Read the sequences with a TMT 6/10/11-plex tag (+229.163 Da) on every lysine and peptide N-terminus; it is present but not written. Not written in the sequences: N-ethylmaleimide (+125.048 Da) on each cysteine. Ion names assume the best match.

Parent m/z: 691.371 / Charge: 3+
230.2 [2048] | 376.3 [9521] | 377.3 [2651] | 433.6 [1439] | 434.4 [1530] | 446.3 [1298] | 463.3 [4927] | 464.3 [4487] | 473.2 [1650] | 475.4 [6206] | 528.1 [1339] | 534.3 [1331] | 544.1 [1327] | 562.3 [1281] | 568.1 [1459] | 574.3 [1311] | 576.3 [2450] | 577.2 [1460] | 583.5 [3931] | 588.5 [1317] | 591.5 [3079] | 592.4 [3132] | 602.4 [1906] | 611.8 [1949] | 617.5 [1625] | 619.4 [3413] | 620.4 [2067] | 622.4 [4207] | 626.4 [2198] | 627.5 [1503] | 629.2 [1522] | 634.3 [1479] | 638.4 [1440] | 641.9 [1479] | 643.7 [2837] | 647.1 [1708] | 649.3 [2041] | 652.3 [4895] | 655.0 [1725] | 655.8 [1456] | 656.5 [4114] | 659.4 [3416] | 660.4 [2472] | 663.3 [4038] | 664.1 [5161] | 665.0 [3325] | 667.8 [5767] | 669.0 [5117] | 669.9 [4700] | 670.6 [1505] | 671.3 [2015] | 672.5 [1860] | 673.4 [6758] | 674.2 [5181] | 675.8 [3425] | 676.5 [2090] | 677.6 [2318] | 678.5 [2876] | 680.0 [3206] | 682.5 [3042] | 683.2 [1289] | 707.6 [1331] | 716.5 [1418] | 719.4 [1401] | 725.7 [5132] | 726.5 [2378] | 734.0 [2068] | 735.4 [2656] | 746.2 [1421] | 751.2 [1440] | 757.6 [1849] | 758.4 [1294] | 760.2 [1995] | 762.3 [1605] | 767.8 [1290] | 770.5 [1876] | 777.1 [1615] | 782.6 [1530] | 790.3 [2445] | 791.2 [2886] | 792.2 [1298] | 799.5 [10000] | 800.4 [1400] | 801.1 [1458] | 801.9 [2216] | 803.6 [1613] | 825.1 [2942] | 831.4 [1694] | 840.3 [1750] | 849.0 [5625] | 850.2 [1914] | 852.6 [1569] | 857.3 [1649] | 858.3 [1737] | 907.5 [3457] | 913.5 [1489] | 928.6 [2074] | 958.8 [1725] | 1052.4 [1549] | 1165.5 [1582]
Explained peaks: {"376.3": "y1 +K", "475.4": "y2 +V", "622.4": "y3 +M(+15.99)", "735.4": "y4 +L", "907.5": "y6 +GD", "677.6": "y10 2+", "770.5": "y12 2+ +SV", "719.4": "b5", "1052.4": "b8 +M(+15.99)AD", "1165.5": "b9 +L", "583.5": "b9 2+", "611.8": "b10 2+ +G", "725.7": "b12 2+ +DL", "799.5": "b13 2+ +M(+15.99)", "849.0": "b14 2+ +V", "602.4": "b4-H2O", "377.3": "y1 13C"}
Candidate: TAMSVM(+15.99)ADLGDLM(+15.99)VK
Chance of being right: 90%
Bonds covered: 9 of 14
Source protein: 1-acyl-sn-glycerol-3-phosphate acyltransferase beta (Agpat2, Q8K3K7)
Measured neutral mass: 2071.091 Da

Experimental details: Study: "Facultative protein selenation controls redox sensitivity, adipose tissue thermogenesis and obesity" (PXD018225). The sample was prepared from Mus musculus. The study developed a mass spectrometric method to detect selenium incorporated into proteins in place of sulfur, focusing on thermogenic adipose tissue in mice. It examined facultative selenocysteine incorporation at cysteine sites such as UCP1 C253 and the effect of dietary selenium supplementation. Protease: trypsin. Spectra from LTQ Orbitrap Velos, fragmentation method CID. Low-resolution MS/MS; allow 0.5 m/z on fragment masses.